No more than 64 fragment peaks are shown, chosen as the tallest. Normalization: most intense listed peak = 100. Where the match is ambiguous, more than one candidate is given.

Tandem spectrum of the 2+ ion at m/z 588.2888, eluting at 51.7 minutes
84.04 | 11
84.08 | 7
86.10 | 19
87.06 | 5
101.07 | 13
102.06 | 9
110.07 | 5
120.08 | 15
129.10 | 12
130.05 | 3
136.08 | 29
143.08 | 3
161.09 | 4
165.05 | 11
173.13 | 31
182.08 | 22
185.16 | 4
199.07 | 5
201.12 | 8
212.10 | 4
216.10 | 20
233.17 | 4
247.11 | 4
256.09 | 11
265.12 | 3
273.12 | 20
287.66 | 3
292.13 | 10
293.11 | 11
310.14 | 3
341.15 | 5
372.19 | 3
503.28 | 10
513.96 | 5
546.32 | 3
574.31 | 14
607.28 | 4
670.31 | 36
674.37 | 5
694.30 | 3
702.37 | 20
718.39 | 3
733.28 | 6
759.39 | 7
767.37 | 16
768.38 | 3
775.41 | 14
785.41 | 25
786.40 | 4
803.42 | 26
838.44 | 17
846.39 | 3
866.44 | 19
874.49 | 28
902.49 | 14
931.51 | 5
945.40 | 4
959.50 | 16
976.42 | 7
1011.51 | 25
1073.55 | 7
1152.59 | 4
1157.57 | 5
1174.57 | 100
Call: RVPDSDPVQY (highly likely)
Elemental formula: C51H78N14O18 | Theoretical neutral mass: 1174.5619 Da | Precursor error: +1.0 ppm | Share of listed intensity explained: 24% | Bond coverage: 4 of 9 | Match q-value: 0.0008 | From protein: Melanoma-associated antigen E1 (MAGEE1, Q9HCI5) | Organism: Homo sapiens | Stretches of unproven order: R1-D6
Explained peaks:
ion	m/z
b6	670.31
imm Y	136.08
y1	182.08
b8	866.44
a8	838.44
b7	767.37
imm Q	101.07
imm Q-NH3	84.04
y2-NH3	293.11
y2-H2O	292.13
y2	310.14

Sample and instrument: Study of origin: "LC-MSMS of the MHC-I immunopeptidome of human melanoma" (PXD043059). Biological source: Homo sapiens. The sample: extract: MHC class I immunoprecipitated peptides. Digestion enzyme: none used. Which instrument? orbitrap.